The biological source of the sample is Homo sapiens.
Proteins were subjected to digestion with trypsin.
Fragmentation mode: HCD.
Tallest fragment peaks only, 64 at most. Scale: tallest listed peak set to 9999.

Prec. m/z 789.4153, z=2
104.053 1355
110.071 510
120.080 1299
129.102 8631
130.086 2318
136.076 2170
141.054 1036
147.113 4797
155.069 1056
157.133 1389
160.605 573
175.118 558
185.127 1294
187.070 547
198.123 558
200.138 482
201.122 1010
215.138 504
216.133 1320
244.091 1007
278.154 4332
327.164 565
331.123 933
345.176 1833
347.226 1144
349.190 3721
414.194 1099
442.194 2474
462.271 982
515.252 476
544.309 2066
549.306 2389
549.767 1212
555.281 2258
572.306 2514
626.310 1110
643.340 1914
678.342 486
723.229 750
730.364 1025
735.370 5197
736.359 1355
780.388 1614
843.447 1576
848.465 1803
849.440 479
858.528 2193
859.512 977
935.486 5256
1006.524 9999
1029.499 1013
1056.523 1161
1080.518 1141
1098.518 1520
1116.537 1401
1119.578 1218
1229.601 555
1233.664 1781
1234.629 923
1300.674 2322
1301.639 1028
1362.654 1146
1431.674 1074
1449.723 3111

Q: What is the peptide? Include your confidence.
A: KSENIASLGESLAMK (0.99)

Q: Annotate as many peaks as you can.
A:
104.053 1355 [imm. M]
110.071 510 [unassigned]
120.080 1299 [unassigned]
129.102 8631 [y1-H2O]
130.086 2318 [y1-NH3]
136.076 2170 [unassigned]
141.054 1036 [unassigned]
147.113 4797 [y1]
155.069 1056 [unassigned]
157.133 1389 [internal-IA-CO]
160.605 573 [unassigned]
175.118 558 [unassigned]
185.127 1294 [internal-IA]
187.070 547 [internal-GE]
198.123 558 [b2-H2O]
200.138 482 [unassigned]
201.122 1010 [internal-SL]
215.138 504 [unassigned]
216.133 1320 [b2]
244.091 1007 [internal-EN]
278.154 4332 [y2]
327.164 565 [b3-H2O]
331.123 933 [internal-SEN]
345.176 1833 [b3]
347.226 1144 [unassigned]
349.190 3721 [y3]
414.194 1099 [unassigned]
442.194 2474 [b4-NH3]
462.271 982 [y4]
515.252 476 [unassigned]
544.309 2066 [a5]
549.306 2389 [y5]
549.767 1212 [b11-H2O^2+]
555.281 2258 [b5-NH3]
572.306 2514 [b5]
626.310 1110 [b6-NH3]
643.340 1914 [b6]
678.342 486 [y6]
723.229 750 [unassigned]
730.364 1025 [b7]
735.370 5197 [y7]
736.359 1355 [unassigned]
780.388 1614 [unassigned]
843.447 1576 [b8]
848.465 1803 [y8]
849.440 479 [unassigned]
858.528 2193 [unassigned]
859.512 977 [unassigned]
935.486 5256 [y9]
1006.524 9999 [y10]
1029.499 1013 [unassigned]
1056.523 1161 [unassigned]
1080.518 1141 [unassigned]
1098.518 1520 [unassigned]
1116.537 1401 [b11]
1119.578 1218 [unassigned]
1229.601 555 [unassigned]
1233.664 1781 [y12]
1234.629 923 [unassigned]
1300.674 2322 [b13]
1301.639 1028 [unassigned]
1362.654 1146 [unassigned]
1431.674 1074 [unassigned]
1449.723 3111 [y14]

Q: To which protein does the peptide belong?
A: Testis-specific gene 10 protein (TSGA10, Q9BZW7), residues 280 to 294.

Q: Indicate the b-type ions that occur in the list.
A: b2, b3, b5, b6, b7, b8, b11 and b13.

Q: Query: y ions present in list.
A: y1, y2, y3, y4, y5, y6, y7, y8, y9, y10, y12 and y14.

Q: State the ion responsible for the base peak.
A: m/z 1006.524 is y10: the last 10 residues (ASLGESLAMK), charge 1+.